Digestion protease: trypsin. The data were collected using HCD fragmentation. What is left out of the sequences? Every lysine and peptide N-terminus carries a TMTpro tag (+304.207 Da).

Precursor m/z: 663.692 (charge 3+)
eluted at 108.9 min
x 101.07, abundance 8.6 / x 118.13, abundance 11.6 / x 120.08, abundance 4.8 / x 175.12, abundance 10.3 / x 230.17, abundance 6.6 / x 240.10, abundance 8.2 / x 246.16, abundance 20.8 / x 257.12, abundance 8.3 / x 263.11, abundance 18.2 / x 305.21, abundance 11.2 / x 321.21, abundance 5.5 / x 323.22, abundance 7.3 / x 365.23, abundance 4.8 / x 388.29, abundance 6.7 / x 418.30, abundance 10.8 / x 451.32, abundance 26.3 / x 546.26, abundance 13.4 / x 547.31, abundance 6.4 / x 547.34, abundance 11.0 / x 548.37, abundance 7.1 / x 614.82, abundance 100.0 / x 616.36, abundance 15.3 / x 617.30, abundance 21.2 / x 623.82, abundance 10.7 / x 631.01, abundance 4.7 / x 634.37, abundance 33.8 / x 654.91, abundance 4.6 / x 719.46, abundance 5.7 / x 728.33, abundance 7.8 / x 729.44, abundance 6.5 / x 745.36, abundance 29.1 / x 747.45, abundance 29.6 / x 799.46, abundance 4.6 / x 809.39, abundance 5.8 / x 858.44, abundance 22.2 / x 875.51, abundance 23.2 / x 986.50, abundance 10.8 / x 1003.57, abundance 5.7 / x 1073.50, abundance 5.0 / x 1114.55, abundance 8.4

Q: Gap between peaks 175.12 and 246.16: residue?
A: The difference is 71.04, which corresponds to alanine (A), residue mass 71.04.

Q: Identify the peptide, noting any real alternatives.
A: LESLQQQLQAANDAR 99%

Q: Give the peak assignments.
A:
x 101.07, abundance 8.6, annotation immonium Q / x 118.13, abundance 11.6, annotation none / x 120.08, abundance 4.8, annotation none / x 175.12, abundance 10.3, annotation y1 / x 230.17, abundance 6.6, annotation none / x 240.10, abundance 8.2, annotation none / x 246.16, abundance 20.8, annotation y2 / x 257.12, abundance 8.3, annotation QQ internal / x 263.11, abundance 18.2, annotation none / x 305.21, abundance 11.2, annotation whole tag / x 321.21, abundance 5.5, annotation none / x 323.22, abundance 7.3, annotation none / x 365.23, abundance 4.8, annotation none / x 388.29, abundance 6.7, annotation none / x 418.30, abundance 10.8, annotation b1 / x 451.32, abundance 26.3, annotation none / x 546.26, abundance 13.4, annotation y5 / x 547.31, abundance 6.4, annotation none / x 547.34, abundance 11.0, annotation b2 / x 548.37, abundance 7.1, annotation none / x 614.82, abundance 100.0, annotation none / x 616.36, abundance 15.3, annotation b3-H2O / x 617.30, abundance 21.2, annotation y6 / x 623.82, abundance 10.7, annotation none / x 631.01, abundance 4.7, annotation none / x 634.37, abundance 33.8, annotation b3 / x 654.91, abundance 4.6, annotation none / x 719.46, abundance 5.7, annotation a4 / x 728.33, abundance 7.8, annotation y7-NH3 / x 729.44, abundance 6.5, annotation b4-H2O / x 745.36, abundance 29.1, annotation y7 / x 747.45, abundance 29.6, annotation b4 / x 799.46, abundance 4.6, annotation none / x 809.39, abundance 5.8, annotation none / x 858.44, abundance 22.2, annotation y8 / x 875.51, abundance 23.2, annotation b5 / x 986.50, abundance 10.8, annotation y9 / x 1003.57, abundance 5.7, annotation b6 / x 1073.50, abundance 5.0, annotation none / x 1114.55, abundance 8.4, annotation y10

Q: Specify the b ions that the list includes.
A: b1, b2, b3, b4, b5 and b6.

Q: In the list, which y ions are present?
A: y1, y2, y5, y6, y7, y8, y9 and y10.

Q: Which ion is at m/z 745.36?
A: Ion y7 is the peak at m/z 745.36: the last 7 residues (QAANDAR), charge 1+.